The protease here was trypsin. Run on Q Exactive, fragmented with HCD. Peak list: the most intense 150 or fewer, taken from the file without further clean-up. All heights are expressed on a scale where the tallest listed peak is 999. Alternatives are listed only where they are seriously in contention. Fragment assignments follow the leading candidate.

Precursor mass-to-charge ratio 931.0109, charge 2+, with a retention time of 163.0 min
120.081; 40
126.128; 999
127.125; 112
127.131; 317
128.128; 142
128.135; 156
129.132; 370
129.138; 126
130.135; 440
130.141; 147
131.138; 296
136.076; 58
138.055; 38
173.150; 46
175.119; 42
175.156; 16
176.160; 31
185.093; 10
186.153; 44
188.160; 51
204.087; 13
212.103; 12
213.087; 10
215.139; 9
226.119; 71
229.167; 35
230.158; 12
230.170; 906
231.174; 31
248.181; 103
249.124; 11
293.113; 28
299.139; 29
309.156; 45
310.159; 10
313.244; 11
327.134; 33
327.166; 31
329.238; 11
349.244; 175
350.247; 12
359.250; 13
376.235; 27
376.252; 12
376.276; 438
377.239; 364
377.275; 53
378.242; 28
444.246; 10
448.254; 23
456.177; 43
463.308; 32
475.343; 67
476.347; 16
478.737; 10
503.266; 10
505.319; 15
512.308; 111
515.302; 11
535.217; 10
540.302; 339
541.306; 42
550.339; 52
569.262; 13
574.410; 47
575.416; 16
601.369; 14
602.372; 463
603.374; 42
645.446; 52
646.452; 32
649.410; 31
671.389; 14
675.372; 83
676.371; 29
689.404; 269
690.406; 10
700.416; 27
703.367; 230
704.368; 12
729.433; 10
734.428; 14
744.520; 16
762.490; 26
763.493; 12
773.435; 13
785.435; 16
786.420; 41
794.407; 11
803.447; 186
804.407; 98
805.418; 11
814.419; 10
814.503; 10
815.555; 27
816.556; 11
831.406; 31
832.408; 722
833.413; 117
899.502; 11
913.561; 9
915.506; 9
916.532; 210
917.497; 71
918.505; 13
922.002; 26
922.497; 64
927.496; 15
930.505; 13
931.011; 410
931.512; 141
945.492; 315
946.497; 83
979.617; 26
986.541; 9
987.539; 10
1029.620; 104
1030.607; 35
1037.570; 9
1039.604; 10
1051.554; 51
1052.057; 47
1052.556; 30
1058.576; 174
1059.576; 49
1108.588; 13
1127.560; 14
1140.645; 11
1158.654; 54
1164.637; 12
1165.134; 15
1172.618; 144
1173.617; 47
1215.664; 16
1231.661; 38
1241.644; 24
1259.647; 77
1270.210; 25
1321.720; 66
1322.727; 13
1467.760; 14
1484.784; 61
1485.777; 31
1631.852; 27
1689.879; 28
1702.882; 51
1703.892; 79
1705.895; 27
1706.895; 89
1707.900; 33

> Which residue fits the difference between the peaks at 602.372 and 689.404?
The gap comes to 87.032. The residue that fits is serine (S), residue mass 87.032.

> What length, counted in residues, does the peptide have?
11 residues long.

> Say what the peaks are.
- imm. F, 120.081
- reporter ion, 126.128
- reporter ion, 127.125
- reporter ion, 127.131
- reporter ion, 128.128
- reporter ion, 128.135
- reporter ion, 129.132
- reporter ion, 129.138
- reporter ion, 130.135
- reporter ion, 130.141
- reporter ion, 131.138
- imm. Y, 136.076
- SP internal, 185.093
- whole tag, 230.170
- whole tag M+1, 231.174
- YE internal, 293.113
- YY-CO internal, 299.139
- YY internal, 327.134
- a1, 349.244
- a1 M+1, 350.247
- y1-NH3, 359.250
- y1, 376.276
- b1, 377.239
- y1 M+1, 377.275
- b1 M+1, 378.242
- YYE internal, 456.177
- y2, 505.319
- a2, 512.308
- b2, 540.302
- b2 M+1, 541.306
- YYEI internal, 569.262
- y3, 602.372
- y3 M+1, 603.374
- y4-H2O, 671.389
- a3, 675.372
- a3 M+1, 676.371
- y4, 689.404
- y4 M+1, 690.406
- b3, 703.367
- b3 M+1, 704.368
- y5-H2O, 785.435
- y5-NH3, 786.420
- y5, 803.447
- b4, 832.408
- b4 M+1, 833.413
- y6-NH3, 899.502
- y6, 916.532
- a5, 917.497
- a5 M+1, 918.505
- prec-H2O 2+, 922.002
- prec-NH3 2+, 922.497
- prec 2+, 931.011
- prec 2+ M+1, 931.512
- b5, 945.492
- b5 M+1, 946.497
- y7, 1029.620
- b6, 1058.576
- b6 M+1, 1059.576
- y8-H2O, 1140.645
- y8, 1158.654
- b7, 1172.618
- b7 M+1, 1173.617
- a8, 1231.661
- b8-H2O, 1241.644
- b8, 1259.647
- y9, 1321.720
- y9 M+1, 1322.727
- y10, 1484.784
- y10 M+1, 1485.777

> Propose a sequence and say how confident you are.
#1 [TMT6plex]-FYYEILNSPEK[TMT6plex] - 0.99

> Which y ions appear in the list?
y1, y2, y3, y4, y5, y6, y7, y8, y9 and y10.